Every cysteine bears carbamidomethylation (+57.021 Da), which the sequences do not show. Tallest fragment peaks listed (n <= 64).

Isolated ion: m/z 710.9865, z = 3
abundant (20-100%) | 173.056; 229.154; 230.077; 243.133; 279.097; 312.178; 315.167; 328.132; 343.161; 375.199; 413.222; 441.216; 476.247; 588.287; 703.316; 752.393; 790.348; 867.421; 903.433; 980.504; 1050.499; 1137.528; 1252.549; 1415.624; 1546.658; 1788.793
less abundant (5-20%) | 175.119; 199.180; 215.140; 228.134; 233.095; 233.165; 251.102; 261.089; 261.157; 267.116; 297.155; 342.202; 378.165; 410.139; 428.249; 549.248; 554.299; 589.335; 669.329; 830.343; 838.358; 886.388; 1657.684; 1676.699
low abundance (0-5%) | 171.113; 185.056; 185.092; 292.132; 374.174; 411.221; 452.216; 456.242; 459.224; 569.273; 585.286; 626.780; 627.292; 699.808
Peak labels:
GL internal	171.113
b2	173.056
y1	175.119
LE-28 internal	215.140
GGL internal	228.134
b3	230.077
EM-28 internal	233.095
LE internal	243.133
YD-28 internal	251.102
EM internal	261.089
YD internal	279.097
y2	312.178
a4	315.167
b4	343.161
LEM internal	374.174
MYD internal	410.139
a5	428.249
y3	441.216
y7(2+)	452.216
b5	456.242
y9(2+)	569.273
b6	585.286
y4	588.287
y10(2+)	626.780
y11-17(2+)	699.808
y5	703.316
y6	790.348
y13(2+)	838.358
y7	903.433
y8	1050.499
y9	1137.528
y10	1252.549
y11	1415.624
y12	1546.658
y13-18	1657.684
y14	1788.793
Putative peptide: N[+0.9840]GGLLEMYDSFLSDFEHR (confidence 95%)
Modifications: deamidation on N1 | Molecular formula: C94H135N23O32S | Mass error: +0.6 ppm | Precursor neutral mass: 2129.938 Da

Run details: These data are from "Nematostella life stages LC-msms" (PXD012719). Species sampled: Nematostella vectensis. The sample was digested using trypsin. Instrument of acquisition: Q Exactive. The peak lists were processed by MaxQuant, which moves fragments of known charge to their 1+ m/z.